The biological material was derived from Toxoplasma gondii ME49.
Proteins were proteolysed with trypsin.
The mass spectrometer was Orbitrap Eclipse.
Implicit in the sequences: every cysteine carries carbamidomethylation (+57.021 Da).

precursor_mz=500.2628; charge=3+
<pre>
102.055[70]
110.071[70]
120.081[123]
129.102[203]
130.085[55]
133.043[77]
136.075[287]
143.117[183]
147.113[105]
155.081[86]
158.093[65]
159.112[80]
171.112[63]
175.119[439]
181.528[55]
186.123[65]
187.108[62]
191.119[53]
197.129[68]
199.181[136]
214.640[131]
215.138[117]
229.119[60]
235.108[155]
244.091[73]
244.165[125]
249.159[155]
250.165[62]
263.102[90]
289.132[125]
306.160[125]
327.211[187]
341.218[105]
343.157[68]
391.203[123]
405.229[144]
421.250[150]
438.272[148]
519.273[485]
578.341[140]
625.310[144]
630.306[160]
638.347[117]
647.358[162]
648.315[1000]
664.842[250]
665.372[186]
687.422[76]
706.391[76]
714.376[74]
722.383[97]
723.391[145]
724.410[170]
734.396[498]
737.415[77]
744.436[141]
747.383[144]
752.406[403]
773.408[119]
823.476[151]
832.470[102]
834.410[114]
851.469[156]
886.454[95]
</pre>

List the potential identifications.
AVRPPGSSVENVMR
Match probability: 0.99

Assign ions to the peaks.
102.055 -> imm(E), 143.117 -> a2, 155.081 -> internal-PG, 158.093 -> y1-NH3, 159.112 -> internal-SV-CO, 171.112 -> b2, 175.119 -> y1, 187.108 -> internal-SV, 229.119 -> internal-VE, 244.091 -> internal-EN, 289.132 -> y2-NH3, 306.160 -> y2, 327.211 -> b3, 405.229 -> y3, 519.273 -> y4, 578.341 -> b6, 630.306 -> y5-H2O, 647.358 -> b7-H2O, 648.315 -> y5, 664.842 -> y12 2+, 665.372 -> b7, 714.376 -> y13 2+, 724.410 -> a8, 734.396 -> b8-H2O, 747.383 -> y6, 752.406 -> b8, 823.476 -> a9, 834.410 -> y7, 851.469 -> b9

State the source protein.
PP2C, putative (TGME49_281580, S8GP58), residues 380 to 393.

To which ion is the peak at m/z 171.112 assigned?
m/z 171.112 = b2; the first 2 residues (AV), charge 1+.